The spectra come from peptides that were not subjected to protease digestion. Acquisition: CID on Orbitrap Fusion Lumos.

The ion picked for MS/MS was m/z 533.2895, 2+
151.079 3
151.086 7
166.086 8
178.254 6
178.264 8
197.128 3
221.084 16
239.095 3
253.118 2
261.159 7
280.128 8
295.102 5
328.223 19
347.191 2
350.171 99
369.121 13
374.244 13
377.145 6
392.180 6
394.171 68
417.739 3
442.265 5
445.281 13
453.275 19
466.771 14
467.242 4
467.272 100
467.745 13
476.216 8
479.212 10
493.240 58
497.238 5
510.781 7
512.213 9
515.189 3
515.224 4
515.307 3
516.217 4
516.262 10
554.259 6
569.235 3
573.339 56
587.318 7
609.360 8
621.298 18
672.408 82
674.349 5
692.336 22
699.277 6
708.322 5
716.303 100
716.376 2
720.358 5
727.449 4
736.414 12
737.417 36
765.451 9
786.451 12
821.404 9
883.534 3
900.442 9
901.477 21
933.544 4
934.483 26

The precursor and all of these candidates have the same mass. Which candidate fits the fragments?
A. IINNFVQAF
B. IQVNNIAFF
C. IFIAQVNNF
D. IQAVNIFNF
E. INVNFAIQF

Pick C, IFIAQVNNF. b and y ions with a match: 1 for A, 1 for B, 12 for C, 3 for D and 1 for E.

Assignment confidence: 99%
Peak assignments:
m/z 166.086: y1
m/z 280.128: y2
m/z 394.171: y3
m/z 493.240: y4
m/z 621.298: y5
m/z 692.336: y6
m/z 261.159: b2
m/z 374.244: b3
m/z 445.281: b4
m/z 573.339: b5
m/z 672.408: b6
m/z 786.451: b7
m/z 377.145: y3-NH3
m/z 476.216: y4-NH3
Another precursor seems to contribute: LPTFQSPEF (2+, m/z 533.27): y3 392.180, y4 479.212, b5 587.318, b6 674.349, b8 900.442